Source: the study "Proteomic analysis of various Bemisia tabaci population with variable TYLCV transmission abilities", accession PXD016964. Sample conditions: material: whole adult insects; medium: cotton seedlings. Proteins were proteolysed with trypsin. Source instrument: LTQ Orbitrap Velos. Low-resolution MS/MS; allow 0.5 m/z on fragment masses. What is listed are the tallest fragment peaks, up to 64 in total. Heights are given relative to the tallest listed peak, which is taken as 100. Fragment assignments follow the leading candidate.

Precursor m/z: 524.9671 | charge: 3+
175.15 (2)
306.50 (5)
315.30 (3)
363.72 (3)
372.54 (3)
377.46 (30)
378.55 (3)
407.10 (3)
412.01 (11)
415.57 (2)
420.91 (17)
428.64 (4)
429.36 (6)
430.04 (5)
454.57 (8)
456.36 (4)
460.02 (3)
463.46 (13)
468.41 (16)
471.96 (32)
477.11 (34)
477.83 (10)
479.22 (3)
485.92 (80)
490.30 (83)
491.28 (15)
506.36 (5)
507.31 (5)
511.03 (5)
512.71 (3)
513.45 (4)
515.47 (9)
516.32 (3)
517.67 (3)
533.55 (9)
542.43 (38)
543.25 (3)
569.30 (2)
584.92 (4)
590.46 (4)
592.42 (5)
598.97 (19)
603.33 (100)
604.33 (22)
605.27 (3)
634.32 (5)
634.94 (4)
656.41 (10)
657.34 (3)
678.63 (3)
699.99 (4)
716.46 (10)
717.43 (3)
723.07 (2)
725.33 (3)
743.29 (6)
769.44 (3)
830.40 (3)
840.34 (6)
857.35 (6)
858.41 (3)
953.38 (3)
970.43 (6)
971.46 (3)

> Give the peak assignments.
y1 (175.15), y3 (377.46), y3 M+1 (378.55), b7 2+ (429.36), b8 2+ (485.92), y4 (490.30), y4 M+1 (491.28), b9-H2O 2+ (533.55), b9 2+ (542.43), b10 2+ (598.97), y5 (603.33), y5 M+1 (604.33), b11 2+ (634.32), b5 (656.41), b5 M+1 (657.34), b12 2+ (699.99), y6 (716.46), y6 M+1 (717.43), y12 2+ (723.07), b6 (743.29), y7 (830.40), b7 (857.35), b7 M+1 (858.41), b8 (970.43), b8 M+1 (971.46)

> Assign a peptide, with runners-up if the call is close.
KREELSNILIAMR - 0.99

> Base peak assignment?
The signal at m/z 603.33 is annotated y5: the last 5 residues (LIAMR), charge 1+.

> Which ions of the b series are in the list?
b5, b6, b7, b8, b9, b10, b11 and b12.